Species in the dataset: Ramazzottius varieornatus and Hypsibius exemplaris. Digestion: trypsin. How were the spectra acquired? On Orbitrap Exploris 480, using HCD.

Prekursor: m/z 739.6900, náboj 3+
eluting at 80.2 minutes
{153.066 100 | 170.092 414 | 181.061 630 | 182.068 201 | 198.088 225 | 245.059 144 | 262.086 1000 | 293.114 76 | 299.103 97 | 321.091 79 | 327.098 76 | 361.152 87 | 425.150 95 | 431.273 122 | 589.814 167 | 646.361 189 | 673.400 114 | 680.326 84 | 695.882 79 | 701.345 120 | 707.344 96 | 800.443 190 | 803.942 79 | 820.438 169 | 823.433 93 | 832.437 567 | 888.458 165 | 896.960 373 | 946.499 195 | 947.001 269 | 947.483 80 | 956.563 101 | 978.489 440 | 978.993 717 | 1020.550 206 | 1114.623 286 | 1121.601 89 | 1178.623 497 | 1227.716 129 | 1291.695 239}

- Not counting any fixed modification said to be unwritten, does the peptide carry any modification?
  Yes. Modification(s): oxidation on M2 and oxidation on M14.

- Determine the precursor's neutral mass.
  2216.048 Da [(m/z − 1.00728) × 3].

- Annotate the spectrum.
  198.088: b2-CH4SO; 245.059: b2-NH3; 262.086: b2; 293.114: internal-YE; 361.152: b3-CH4SO; 425.150: b3; 431.273: y3; 589.814: y10^2; 646.361: y11^2; 673.400: y5; 695.882: y12^2; 800.443: y15-CH4SO^2; 820.438: y6; 823.433: y15-H2O^2; 832.437: y15^2; 896.960: y16^2; 978.489: y17^2; 978.993: y17^2 iso1; 1020.550: y8; 1114.623: y10-CH4SO; 1121.601: y9; 1178.623: y10; 1291.695: y11

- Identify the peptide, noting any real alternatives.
  NM[+15.9949]YEGESVLGTSLM[+15.9949]EIQRK 99%

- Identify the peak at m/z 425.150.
  The identity of the m/z 425.150 peak is b3: the first 3 residues (NMY), charge 1+.